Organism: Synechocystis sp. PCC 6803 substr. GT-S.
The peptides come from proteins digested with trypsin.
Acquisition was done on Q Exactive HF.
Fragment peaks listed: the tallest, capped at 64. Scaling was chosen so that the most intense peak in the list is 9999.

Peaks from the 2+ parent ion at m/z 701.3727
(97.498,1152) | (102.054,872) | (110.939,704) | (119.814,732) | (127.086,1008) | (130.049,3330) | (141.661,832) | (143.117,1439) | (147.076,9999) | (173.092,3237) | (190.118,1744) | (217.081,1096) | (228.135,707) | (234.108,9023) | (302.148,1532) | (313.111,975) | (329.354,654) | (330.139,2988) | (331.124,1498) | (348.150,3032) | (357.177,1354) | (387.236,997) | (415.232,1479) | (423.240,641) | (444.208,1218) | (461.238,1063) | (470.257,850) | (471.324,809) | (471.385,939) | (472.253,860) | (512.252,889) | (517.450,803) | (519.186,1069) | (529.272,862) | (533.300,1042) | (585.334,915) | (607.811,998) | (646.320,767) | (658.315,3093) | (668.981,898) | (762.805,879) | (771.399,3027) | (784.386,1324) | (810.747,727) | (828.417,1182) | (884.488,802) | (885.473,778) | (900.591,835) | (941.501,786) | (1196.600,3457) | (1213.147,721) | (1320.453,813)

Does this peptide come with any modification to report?
No, none.

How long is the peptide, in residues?
It has 13 residues.

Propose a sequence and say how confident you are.
1. GLPGFINELLNSQ	secure

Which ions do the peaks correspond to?
102.054 = E immonium, 130.049 = y1-NH3, 143.117 = a2, 147.076 = y1, 217.081 = y2-NH3, 228.135 = internal IN, 234.108 = y2, 302.148 = internal PGF, 330.139 = y3-H2O, 331.124 = y3-NH3, 348.150 = y3, 357.177 = internal INE, 415.232 = internal LPGF, 444.208 = y4-NH3, 461.238 = y4, 470.257 = internal INEL, 472.253 = b5, 529.272 = internal PGFIN, 585.334 = b6, 658.315 = internal PGFINE, 828.417 = b8, 941.501 = b9

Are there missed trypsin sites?
It has none.

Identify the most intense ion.
m/z 147.076 = y1; the last residue (Q), charge 1+.